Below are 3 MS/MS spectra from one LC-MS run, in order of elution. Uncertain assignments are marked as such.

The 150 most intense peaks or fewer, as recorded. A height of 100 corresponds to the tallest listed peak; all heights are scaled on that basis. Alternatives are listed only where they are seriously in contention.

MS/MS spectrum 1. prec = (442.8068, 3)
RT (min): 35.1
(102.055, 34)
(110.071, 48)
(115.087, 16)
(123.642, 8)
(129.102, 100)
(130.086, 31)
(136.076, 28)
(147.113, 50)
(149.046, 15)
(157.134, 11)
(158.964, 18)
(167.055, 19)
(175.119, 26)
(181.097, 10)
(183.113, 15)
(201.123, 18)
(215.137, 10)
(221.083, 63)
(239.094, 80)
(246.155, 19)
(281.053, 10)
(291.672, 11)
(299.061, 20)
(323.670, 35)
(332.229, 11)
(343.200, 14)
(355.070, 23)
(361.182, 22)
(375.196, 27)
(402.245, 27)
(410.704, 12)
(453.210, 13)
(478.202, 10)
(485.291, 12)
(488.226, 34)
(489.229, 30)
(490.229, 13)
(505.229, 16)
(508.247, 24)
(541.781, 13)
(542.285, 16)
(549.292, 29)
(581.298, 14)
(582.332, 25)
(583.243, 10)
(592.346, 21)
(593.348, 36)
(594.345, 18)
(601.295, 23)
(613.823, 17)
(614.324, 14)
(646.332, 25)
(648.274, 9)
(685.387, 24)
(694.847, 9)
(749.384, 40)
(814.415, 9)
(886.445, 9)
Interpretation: none found

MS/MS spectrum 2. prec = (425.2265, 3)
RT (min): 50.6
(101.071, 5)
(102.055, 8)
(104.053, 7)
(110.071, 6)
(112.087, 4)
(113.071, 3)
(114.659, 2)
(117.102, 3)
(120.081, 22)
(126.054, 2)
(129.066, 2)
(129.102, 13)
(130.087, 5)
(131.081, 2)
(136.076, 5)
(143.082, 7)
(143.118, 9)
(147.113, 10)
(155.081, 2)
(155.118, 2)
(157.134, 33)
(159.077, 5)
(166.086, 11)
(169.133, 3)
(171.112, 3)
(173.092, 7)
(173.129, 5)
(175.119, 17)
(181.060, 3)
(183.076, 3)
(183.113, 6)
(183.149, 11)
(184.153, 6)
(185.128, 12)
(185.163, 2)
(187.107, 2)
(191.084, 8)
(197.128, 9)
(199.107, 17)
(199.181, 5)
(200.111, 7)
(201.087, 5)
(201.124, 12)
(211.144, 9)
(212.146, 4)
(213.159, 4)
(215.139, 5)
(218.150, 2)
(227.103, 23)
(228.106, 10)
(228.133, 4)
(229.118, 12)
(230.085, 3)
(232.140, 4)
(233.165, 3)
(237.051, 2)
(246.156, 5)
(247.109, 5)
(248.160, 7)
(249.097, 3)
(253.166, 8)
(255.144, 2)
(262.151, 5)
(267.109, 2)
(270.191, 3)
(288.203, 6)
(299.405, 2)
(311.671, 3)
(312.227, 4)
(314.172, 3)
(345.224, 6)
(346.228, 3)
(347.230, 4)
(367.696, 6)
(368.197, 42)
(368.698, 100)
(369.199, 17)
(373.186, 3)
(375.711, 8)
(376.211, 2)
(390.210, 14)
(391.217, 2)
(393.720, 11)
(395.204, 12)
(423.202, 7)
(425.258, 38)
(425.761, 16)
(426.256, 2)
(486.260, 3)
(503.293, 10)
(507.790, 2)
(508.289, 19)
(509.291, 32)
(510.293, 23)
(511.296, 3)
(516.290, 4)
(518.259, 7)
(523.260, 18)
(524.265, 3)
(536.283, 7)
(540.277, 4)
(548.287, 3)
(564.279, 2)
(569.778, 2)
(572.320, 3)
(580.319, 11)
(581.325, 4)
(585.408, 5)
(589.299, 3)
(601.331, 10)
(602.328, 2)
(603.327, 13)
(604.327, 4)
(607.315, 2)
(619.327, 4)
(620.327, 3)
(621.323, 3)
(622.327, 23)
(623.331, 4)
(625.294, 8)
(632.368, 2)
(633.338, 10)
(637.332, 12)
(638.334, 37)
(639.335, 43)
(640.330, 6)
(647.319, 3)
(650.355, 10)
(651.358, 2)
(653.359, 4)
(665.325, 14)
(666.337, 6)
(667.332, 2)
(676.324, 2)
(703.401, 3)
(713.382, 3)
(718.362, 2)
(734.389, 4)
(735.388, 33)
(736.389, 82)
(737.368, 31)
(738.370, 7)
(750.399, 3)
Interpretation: no confident match

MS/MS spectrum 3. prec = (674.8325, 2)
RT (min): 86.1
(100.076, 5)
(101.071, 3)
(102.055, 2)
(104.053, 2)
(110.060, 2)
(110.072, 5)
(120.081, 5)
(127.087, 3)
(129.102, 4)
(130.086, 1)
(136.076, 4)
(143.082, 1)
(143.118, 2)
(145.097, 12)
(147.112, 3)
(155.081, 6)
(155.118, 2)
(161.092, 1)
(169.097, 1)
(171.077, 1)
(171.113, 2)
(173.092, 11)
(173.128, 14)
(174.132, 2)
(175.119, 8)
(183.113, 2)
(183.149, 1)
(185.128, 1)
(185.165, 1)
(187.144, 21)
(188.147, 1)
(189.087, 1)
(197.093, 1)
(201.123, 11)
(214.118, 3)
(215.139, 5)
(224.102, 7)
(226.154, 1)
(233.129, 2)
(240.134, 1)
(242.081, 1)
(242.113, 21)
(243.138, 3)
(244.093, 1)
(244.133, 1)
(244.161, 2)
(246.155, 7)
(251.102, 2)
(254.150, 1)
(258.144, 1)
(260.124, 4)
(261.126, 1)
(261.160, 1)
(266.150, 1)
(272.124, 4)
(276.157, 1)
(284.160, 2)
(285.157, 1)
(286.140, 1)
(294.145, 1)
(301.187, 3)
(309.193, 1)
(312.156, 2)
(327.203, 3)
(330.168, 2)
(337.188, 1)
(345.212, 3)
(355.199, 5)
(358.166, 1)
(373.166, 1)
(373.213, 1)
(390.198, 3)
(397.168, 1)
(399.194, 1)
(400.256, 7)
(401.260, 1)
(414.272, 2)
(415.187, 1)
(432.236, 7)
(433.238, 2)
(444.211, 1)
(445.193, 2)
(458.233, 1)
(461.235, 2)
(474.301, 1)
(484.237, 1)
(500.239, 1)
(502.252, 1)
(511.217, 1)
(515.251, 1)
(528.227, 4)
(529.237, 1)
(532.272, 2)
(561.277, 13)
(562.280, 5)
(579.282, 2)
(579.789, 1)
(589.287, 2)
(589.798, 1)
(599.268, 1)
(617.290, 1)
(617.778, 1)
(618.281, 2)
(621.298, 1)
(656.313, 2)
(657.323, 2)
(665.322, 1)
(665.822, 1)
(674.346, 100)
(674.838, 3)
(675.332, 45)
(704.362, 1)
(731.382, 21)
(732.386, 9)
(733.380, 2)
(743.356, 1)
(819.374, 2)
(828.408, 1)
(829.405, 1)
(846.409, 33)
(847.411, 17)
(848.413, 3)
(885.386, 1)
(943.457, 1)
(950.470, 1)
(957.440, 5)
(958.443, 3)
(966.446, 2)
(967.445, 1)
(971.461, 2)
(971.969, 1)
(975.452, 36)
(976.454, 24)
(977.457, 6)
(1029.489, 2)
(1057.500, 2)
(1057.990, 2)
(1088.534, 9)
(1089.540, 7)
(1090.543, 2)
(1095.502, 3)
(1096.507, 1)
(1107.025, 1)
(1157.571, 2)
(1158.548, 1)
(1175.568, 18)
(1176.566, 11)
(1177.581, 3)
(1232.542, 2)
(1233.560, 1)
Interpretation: unassigned
A peptide near this m/z would explain some peaks: ATSLEDGIEWAR, 2+, precursor 674.33. Ions: b2 173.092, y1 175.119, y2 246.155, b3 260.124, y3 432.236, b5 502.252, y4 561.277, y6 731.382, y7 846.409, y8 975.452, y9 1088.534, y10 1175.568

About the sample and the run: A ground-truth metaproteomics dataset built to benchmark statistical methods for differential protein abundance. Six microbes were grown in biological quadruplicate under one or two conditions (temperature, light, medium, or closely related strains) and their peptides were mixed at defined ratios into three background matrices (mouse feces, sterile corn root, gnotobiotic mouse feces), giving 13 mixes of different complexity in quadruplicate; pure cultures were also measured. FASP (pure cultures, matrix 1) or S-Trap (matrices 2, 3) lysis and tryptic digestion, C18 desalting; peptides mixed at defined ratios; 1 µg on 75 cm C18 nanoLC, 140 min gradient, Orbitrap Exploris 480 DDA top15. Digested with trypsin. The measurements used Orbitrap Exploris 480 as the mass spectrometer and HCD for fragmentation.